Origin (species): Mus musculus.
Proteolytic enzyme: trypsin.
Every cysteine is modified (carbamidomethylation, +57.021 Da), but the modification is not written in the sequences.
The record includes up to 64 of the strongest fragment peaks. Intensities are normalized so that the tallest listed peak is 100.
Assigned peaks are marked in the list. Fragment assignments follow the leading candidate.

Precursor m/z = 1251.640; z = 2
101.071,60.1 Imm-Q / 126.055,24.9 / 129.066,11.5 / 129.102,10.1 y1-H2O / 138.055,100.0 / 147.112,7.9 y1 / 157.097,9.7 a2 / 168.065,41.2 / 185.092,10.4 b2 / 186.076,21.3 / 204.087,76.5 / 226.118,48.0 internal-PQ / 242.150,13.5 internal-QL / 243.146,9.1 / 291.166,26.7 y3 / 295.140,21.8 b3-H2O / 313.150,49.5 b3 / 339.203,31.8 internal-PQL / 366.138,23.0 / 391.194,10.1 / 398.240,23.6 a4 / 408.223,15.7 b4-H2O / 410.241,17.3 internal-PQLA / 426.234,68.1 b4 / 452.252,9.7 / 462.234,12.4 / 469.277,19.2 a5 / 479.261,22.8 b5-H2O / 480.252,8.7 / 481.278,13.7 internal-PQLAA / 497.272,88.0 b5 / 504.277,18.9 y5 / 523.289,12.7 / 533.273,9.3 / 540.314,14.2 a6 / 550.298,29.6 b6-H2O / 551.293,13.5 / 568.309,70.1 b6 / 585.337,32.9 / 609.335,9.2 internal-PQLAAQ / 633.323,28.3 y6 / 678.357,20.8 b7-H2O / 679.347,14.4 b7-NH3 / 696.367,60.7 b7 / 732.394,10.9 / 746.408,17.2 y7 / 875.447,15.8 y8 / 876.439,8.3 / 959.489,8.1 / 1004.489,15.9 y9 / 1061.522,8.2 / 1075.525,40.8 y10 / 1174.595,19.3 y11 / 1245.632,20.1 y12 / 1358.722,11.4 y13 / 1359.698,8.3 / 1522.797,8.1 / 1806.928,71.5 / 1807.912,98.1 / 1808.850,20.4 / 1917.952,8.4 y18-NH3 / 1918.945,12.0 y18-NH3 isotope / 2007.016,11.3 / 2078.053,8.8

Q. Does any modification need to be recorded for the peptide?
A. Negative.

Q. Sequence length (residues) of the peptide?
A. Residues: 24.

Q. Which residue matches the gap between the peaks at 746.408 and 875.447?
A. Here the gap is 129.039, a match for glutamate (E) with its residue mass of 129.043.

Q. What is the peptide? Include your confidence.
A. SPQLAAQPSTYLAVAEELENVSGK
Match probability: 0.99

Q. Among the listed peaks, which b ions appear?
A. b2, b3, b4, b5, b6 and b7.

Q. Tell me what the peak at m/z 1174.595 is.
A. The peak at m/z 1174.595 is the ion y11, which here means the last 11 residues (VAEELENVSGK), charge 1+.

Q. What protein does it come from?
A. Retinol dehydrogenase 13 (Rdh13, Q8CEE7), residues 263 to 286.

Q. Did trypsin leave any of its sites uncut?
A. Missed cleavages: none.